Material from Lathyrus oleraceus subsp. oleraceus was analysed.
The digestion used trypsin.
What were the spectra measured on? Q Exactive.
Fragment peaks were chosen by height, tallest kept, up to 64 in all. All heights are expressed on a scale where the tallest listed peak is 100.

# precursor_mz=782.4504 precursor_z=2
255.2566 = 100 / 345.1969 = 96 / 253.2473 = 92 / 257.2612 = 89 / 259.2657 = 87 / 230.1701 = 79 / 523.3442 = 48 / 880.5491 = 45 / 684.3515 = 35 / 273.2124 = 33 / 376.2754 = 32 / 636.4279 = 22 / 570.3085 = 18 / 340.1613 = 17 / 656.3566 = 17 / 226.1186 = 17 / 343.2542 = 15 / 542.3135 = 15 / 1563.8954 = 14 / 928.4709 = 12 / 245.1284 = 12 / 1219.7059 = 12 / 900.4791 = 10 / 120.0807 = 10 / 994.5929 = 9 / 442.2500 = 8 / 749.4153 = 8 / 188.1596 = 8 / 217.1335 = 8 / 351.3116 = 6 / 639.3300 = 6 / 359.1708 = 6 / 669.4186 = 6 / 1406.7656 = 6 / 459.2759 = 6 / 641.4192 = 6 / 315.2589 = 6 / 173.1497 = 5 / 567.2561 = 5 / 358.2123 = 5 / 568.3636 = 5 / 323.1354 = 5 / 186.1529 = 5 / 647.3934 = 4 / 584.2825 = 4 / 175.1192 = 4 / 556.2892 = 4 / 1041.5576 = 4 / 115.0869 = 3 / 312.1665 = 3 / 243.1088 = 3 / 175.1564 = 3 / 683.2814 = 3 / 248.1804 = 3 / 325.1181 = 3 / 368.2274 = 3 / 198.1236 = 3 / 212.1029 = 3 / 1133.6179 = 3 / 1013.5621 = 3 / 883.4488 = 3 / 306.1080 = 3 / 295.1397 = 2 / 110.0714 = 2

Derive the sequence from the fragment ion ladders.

Taking the precursor at m/z 782.4504 with its charge of 2+, we get a neutral mass of 1562.886 Da.

y-ion series, C-terminus onward, starting at 19.018 (water plus a proton):
y1 376.2754: +357.2576 = K(+229.16)
y2 523.3442: +147.0688 = F
y3 636.4279: +113.0837 = L/I
y5 880.5491: +244.1212 = a gap consistent with F + P, or L/I + M
y6 994.5929: +114.0438 = N
y8 1219.7059: +225.1130 = a gap consistent with P + Q
Last y ion to MH+: 344.19 = D with the terminal +229.16

The b series is read from the N-terminus and starts from a proton (1.007):
b1 345.1969: +344.1896 = D with the terminal +229.16
b2 442.2500: +97.0531 = P
b3 570.3085: +128.0585 = Q
b4 684.3515: +114.0430 = N
b6 928.4709: +244.1194 = a gap consistent with F + P, or L/I + M
b7 1041.5576: +113.0867 = L/I
Last b -> MH+ - H2O (whole peptide): 504.33 = a gap consistent with F + K(+229.16)

What the steps support is [TMT6plex]-DPQN[gap 244.1194]LFK[TMT6plex]; they leave the rest open. L stands for leucine or isoleucine, which have the same mass.

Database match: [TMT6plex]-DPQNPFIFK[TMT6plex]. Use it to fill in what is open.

Gap 244.1194 -> PF (244.121)
Total: 1562.886 Da calculated, 1562.886 Da from the precursor.

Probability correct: 99%
Annotation: 376.2754 = y1, 523.3442 = y2, 636.4279 = y3, 880.5491 = y5, 994.5929 = y6, 1219.7059 = y8, 345.1969 = b1, 442.2500 = b2, 570.3085 = b3, 684.3515 = b4, 928.4709 = b6, 1041.5576 = b7, 542.3135 = a3, 656.3566 = a4, 900.4791 = a6, 1013.5621 = a7, 1563.8954 = precursor, 340.1613 = internal PQN, 358.2123 = internal PFI, 359.1708 = internal NPF, 584.2825 = internal PQNPF, 120.0807 = imm F, 230.1701 = whole tag